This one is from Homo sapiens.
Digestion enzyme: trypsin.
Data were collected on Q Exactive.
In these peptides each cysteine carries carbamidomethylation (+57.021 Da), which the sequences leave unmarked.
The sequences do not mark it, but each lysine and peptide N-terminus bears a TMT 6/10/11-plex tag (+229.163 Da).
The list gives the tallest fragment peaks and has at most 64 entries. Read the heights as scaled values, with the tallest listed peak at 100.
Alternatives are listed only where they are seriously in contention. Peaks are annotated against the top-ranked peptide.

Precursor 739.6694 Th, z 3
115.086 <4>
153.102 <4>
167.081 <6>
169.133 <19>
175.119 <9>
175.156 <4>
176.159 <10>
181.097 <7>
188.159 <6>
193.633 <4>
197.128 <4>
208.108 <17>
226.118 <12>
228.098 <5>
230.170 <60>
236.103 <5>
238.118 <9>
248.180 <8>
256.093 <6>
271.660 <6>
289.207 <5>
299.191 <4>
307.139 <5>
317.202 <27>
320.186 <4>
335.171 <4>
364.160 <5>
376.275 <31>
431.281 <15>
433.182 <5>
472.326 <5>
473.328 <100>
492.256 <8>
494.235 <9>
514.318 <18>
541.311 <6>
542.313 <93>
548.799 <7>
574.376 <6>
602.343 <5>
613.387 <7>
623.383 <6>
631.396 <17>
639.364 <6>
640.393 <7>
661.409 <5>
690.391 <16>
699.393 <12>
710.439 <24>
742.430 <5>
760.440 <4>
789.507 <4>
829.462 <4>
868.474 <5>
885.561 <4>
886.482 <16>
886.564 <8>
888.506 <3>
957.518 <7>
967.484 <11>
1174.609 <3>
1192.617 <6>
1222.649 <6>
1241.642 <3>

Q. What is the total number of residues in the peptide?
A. 16 residues.

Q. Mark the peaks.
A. 169.133 PV-CO internal, 197.128 PV internal, 226.118 PQ internal, 230.170 intact tag, 289.207 a1, 317.202 b1, 376.275 y1, 473.328 y2, 514.318 a3, 542.313 b3, 574.376 y3, 613.387 y4-H2O, 631.396 y4, 639.364 b4, 742.430 y5-H2O, 760.440 y5, 829.462 y6-H3PO4, 886.482 y7-H3PO4, 957.518 y8-H3PO4, 967.484 b7-H3PO4

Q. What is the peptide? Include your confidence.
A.
1) SPQPVCS(ph)PAGS(ph)EGTPK, probability 0.90

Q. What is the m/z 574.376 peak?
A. What appears at m/z 574.376 is y3, namely the last 3 residues (TPK), charge 1+.

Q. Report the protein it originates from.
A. Nipped-B-like protein (NIPBL, Q6KC79), residues 274 to 289.